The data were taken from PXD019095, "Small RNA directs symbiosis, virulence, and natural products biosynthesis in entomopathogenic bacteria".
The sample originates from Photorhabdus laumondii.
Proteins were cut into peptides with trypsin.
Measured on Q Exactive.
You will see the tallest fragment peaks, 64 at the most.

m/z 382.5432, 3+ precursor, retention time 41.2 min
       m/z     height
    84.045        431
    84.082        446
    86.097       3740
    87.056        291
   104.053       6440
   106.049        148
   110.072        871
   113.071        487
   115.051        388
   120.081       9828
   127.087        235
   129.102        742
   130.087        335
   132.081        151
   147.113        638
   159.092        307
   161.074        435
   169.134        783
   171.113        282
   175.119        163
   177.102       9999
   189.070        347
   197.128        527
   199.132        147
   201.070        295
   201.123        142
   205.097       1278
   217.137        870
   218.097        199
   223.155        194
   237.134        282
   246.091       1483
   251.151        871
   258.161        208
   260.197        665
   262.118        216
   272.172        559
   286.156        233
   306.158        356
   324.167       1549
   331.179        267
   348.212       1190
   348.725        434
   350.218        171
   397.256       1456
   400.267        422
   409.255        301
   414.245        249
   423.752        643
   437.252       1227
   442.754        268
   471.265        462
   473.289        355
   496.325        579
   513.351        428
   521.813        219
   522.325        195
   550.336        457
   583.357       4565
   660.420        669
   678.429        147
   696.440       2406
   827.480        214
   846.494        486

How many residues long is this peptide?
Residues: 11.

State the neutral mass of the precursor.
Mass (neutral) 1144.608 Da, computed as (m/z − 1.00728) × 3.

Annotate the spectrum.
84.082 -> imm(K-17), 86.097 -> imm(L/I), 87.056 -> internal GG-28, 104.053 -> imm(M), 110.072 -> imm(H), 115.051 -> internal GG, 120.081 -> imm(F), 129.102 -> y1-18, 130.087 -> y1-17, 147.113 -> y1, 161.074 -> internal GM-28, 177.102 -> a2, 189.070 -> internal GM, 199.132 -> y3(2+), 201.123 -> internal IS, 205.097 -> b2, 223.155 -> internal HL-28, 237.134 -> internal VH, 246.091 -> internal GGM, 251.151 -> internal HL, 260.197 -> y2, 262.118 -> b3, 306.158 -> internal SVH-18, 324.167 -> internal SVH, 348.725 -> y6(2+), 350.218 -> internal VHL, 397.256 -> y3, 414.245 -> y7(2+), 437.252 -> internal ISVH, 442.754 -> y8(2+), 471.265 -> y9(2+), 496.325 -> y4, 583.357 -> y5, 678.429 -> y6-18, 696.440 -> y6, 827.480 -> y7

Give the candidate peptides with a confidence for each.
GFGGMISVHLK
How sure: very high
Likely co-fragmented peptide: TPVWFIKPR, charge 3, m/z 381.89; its peaks: 175.119 -> y1, 272.172 -> y2, 400.267 -> y3, 513.351 -> y4, 660.420 -> y5, 846.494 -> y6